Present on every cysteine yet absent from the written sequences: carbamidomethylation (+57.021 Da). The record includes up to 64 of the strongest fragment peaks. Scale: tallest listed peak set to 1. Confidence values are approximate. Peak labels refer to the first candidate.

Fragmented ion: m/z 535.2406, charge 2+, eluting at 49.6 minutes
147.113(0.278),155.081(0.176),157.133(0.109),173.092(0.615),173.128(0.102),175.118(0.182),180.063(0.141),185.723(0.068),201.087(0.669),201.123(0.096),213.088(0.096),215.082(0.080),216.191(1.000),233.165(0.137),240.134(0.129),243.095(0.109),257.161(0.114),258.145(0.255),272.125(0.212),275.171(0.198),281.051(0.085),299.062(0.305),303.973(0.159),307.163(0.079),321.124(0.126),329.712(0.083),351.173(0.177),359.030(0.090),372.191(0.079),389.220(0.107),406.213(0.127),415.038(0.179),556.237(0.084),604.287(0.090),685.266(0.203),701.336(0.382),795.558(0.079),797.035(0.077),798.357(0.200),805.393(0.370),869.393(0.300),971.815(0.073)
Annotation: 147.113 = y1 | 685.266 = y5 | 798.357 = y6 | 869.393 = y7 | 201.087 = b2 | 272.125 = b3 | 805.393 = y7-CH4SO | 173.092 = a2
Rank 1: AEALEM(ox)MMK (possible, 40%); or AEALEMM(ox)MK (unlikely, 30%); or AEALEMMM(ox)K (unlikely, 25%)
Precursor neutral mass: 1068.467 Da

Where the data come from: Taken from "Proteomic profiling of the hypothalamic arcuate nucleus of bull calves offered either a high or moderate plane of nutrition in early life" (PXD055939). Origin (species): Bos taurus. The proteins underwent trypsin digestion. Fragmentation was carried out by HCD, with Q Exactive HF as the instrument.